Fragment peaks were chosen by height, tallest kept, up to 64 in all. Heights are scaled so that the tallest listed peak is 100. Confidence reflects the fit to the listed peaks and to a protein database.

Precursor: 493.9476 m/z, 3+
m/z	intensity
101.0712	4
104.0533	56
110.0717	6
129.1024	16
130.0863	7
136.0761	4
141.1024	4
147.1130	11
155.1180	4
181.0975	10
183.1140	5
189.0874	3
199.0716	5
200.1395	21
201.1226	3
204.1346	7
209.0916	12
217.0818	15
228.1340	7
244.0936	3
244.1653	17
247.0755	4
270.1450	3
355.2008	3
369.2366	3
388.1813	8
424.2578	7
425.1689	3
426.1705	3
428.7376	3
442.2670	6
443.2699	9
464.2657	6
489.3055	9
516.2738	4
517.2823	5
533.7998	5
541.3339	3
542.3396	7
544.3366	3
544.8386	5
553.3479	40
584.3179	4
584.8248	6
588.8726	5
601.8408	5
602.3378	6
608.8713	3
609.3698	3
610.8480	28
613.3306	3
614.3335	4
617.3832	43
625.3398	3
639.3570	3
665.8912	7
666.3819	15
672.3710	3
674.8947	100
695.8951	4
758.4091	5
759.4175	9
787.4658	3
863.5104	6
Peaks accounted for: 104.05 -> imm M; 110.07 -> imm H; 129.10 -> y1-H2O; 130.09 -> y1-NH3; 147.11 -> y1; 200.14 -> y3-NH3^2+; 244.09 -> DGA internal; 247.08 -> b2; 544.84 -> y9-NH3^2+; 553.35 -> PSRVL internal; 588.87 -> y10^2+; 608.87 -> y11-NH3^2+; 609.37 -> y11-NH3^2+ 13C; 617.38 -> y11^2+; 665.89 -> y12-H2O^2+; 666.38 -> y12-NH3^2+; 674.89 -> y12^2+
Peptide call: MDGAPSRVLHIRK
Match probability: 90%
Alternatives: none
PTMs: none; Mass error: +4.7 ppm; Share of listed intensity explained: 55%; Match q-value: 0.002; Protein: Polypyrimidine tract-binding protein 2 (Ptbp2, Q91Z31); Taxon: Mus musculus; Measured neutral mass: 1478.821 Da

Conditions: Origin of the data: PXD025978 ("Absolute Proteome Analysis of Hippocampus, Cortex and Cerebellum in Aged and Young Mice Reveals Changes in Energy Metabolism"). This one is from Mus musculus. Sample conditions: strain: C57BL/10J; extract: SDS lysate, MED FASP LysC and trypsin digest. The proteins were cleaved with trypsin. Setup: Q Exactive HF, HCD.